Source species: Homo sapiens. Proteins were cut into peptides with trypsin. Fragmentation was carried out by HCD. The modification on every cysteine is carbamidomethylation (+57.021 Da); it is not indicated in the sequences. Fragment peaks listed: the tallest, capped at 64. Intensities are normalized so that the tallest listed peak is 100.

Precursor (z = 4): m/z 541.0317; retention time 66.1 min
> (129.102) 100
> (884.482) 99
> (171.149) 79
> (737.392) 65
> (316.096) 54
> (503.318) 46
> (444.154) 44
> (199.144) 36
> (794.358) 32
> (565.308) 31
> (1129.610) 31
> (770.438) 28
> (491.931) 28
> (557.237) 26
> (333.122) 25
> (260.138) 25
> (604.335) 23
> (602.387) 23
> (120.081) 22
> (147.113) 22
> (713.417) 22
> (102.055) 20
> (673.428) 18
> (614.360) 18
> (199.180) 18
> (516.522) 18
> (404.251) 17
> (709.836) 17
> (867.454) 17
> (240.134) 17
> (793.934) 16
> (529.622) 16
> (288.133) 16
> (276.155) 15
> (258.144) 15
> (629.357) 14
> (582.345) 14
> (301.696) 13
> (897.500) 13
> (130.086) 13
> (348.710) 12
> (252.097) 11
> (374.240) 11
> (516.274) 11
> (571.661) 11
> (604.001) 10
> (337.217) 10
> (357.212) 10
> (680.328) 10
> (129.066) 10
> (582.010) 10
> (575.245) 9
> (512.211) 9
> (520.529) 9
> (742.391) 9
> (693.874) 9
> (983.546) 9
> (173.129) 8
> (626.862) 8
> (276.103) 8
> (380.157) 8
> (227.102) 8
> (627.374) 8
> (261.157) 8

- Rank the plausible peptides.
  EGM[Oxidation]QLISEKPETEAVVKEK (very high)

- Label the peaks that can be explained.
  y(1)-H2O (129.102), y(13) 2+ (737.392), b(3)-H2O (316.096), y(4) (503.318), b(4)-H2O (444.154), y(10) 2+ (565.308), y(10) (1129.610), y(13) 3+ (491.931), b(5)-H2O (557.237), int(GM[Oxidation]Q) (333.122), y(5) (602.387), y(1) (147.113), a(1) (102.055), y(6) (673.428), y(3) (404.251), y(14) 2+ (793.934), y(14) 3+ (529.622), y(2) (276.155), y(2)-H2O (258.144), y(11) 2+ (629.357), y(5) 2+ (301.696), y(1)-NH3 (130.086), y(6) 2+ (337.217), int(VKE) (357.212), b(12) 2+ (680.328), b(5) (575.245), y(12) 2+ (693.874), int(M[Oxidation]Q) (276.103), int(PE) (227.102)
Likely interfering peptide: VVNGPEILNK (2+, m/z 541.81): b(2) (199.144), y(2) (261.157), y(3) (374.240), y(6) (713.417), y(7) (770.438), y(8) (884.482), y(9) (983.546)